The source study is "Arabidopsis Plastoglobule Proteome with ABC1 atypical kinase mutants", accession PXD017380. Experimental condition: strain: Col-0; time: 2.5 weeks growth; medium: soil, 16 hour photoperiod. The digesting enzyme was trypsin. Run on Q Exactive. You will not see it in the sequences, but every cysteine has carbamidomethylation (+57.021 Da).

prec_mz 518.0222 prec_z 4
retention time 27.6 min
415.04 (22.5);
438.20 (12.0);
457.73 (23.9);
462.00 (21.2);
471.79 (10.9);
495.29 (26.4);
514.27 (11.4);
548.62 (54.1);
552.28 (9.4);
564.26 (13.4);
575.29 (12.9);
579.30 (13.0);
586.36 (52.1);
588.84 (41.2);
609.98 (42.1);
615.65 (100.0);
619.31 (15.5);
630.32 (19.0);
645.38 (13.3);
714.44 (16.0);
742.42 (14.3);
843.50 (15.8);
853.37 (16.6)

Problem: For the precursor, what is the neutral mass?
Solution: It comes to 2068.060 Da, via (m/z − 1.00728) × 4.

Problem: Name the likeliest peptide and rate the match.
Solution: (-17.03)-QISNCGHLPHVEKPAAVTK
Match confidence: very strong, 99%

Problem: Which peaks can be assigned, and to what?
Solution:
- 586.36: y6
- 714.44: y7 +K
- 843.50: y8 +E
- 471.79: y9^2 +V
- 588.84: y11^2 +PH
- 645.38: y12^2 +L
- 742.42: y14^2 +GH
- 495.29: y14^3
- 548.62: y15^3 +C
- 615.65: y17^3 +SN
- 462.00: y17^4
- 564.26: b10^2
- 438.20: b8-18^2